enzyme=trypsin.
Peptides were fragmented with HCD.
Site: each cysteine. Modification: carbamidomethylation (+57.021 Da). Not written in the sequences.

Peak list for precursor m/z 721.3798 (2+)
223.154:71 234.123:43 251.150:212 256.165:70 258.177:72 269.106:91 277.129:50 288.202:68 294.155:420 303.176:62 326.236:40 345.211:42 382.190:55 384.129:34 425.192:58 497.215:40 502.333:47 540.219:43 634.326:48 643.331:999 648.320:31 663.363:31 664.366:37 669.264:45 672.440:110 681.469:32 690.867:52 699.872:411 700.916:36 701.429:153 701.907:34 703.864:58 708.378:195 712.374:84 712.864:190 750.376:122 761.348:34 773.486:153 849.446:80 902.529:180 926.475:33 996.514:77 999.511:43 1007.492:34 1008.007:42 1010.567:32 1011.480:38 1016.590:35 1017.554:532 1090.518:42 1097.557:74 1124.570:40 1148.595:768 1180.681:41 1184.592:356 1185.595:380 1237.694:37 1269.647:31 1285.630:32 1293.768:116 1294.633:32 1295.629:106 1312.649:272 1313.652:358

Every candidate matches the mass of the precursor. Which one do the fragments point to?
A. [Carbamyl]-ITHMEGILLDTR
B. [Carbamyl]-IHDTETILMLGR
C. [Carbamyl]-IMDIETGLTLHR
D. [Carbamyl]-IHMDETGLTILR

(D)

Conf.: high, 99%
Peak annotations: internal HM (269.106); y(2) (288.202); b(2) (294.155); internal HMD (384.129); b(3) (425.192); y(4) (502.333); b(4) (540.219); y(11)(2+) (643.331); b(5) (669.264); y(6) (672.440); precursor-18(2+) (712.374); precursor-17(2+) (712.864); y(7) (773.486); y(8) (902.529); y(9) (1017.554); y(10) (1148.595)